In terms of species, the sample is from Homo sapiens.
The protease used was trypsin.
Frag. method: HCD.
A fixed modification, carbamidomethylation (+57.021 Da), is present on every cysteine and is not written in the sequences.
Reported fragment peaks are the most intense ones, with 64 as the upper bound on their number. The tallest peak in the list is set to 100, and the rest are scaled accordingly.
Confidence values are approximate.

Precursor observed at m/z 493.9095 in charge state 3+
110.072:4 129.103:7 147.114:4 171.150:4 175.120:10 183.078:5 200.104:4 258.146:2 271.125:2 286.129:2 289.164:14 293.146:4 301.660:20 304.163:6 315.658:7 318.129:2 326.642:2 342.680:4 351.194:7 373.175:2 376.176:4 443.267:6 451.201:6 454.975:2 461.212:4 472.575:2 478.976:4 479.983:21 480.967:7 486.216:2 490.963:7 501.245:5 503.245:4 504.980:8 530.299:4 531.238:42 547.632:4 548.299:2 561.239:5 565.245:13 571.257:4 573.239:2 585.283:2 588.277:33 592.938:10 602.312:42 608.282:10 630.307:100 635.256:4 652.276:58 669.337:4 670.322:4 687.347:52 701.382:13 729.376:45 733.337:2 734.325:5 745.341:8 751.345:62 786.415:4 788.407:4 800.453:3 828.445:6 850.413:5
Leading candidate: MRENVVVSNM[Oxidation]ER, very high, 99%
Modifications: oxidation on M10; Molecular formula: C58H102N20O21S2; Error: +6.5 ppm; Bond coverage: 8 of 11; Protein: tRNA wybutosine-synthesizing protein 2 homolog (TRMT12, Q53H54); Location: 1-12; Order not fixed by the main ion series: M1-N4
Identified fragments: 175.120 = y1; 304.163 = y2; 451.201 = y3; 565.245 = y4; 652.276 = y5; 326.642 = y5++; 751.345 = y6; 376.176 = y6++; 850.413 = y7; 531.238 = b4; 630.307 = b5; 315.658 = b5++; 729.376 = b6; 828.445 = b7; 501.245 = y4-CH4SO; 635.256 = y5-NH3; 318.129 = y5-NH3++; 687.347 = y6-CH4SO; 733.337 = y6-H2O; 734.325 = y6-NH3; 786.415 = y7-CH4SO; 588.277 = y10-NH3++; 271.125 = b2-NH3; 503.245 = a4; 602.312 = a5; 701.382 = a6; 800.453 = a7; 472.575 = precursor-CH4SO+++